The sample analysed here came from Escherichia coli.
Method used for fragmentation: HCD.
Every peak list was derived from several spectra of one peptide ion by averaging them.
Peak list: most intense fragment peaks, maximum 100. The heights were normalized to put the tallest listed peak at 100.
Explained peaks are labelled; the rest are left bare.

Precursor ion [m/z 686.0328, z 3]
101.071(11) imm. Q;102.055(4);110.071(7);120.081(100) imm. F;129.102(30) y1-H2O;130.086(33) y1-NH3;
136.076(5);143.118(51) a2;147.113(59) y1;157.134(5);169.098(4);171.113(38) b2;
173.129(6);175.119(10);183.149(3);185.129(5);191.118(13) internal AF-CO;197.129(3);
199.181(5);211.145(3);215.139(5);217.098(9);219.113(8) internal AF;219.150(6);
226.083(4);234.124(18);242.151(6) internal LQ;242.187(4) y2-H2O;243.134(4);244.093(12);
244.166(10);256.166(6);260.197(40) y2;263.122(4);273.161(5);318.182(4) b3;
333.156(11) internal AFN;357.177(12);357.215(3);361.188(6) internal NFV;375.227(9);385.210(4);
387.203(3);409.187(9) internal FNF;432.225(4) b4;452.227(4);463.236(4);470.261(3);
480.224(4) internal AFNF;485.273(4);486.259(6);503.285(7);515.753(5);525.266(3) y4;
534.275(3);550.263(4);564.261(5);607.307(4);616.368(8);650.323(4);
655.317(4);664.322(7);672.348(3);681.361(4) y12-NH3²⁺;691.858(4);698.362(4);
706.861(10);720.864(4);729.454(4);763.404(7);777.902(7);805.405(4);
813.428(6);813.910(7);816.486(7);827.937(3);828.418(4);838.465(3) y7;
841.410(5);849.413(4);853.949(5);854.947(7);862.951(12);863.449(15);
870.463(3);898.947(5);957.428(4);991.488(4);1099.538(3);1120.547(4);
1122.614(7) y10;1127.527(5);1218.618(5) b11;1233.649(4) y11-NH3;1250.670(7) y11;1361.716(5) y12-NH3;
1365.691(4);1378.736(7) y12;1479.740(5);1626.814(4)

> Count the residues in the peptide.
Length: 18 residues.

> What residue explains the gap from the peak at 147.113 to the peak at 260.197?
For a gap of 113.084, the match is leucine or isoleucine (L/I), with residue mass 113.084.

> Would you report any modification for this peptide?
Yes; a sodium ion in place of a proton on D16.

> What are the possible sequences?
VAFNFVQQGNLSLLQDIK with a sodium ion in place of a proton (+21.982 Da); the site is not settled
Estimated confidence: almost certain
Other candidates: none in contention

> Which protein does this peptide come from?
Cation efflux system protein CusF (cusF, P77214), residues 90 to 107.

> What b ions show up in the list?
b2, b3, b4 and b11.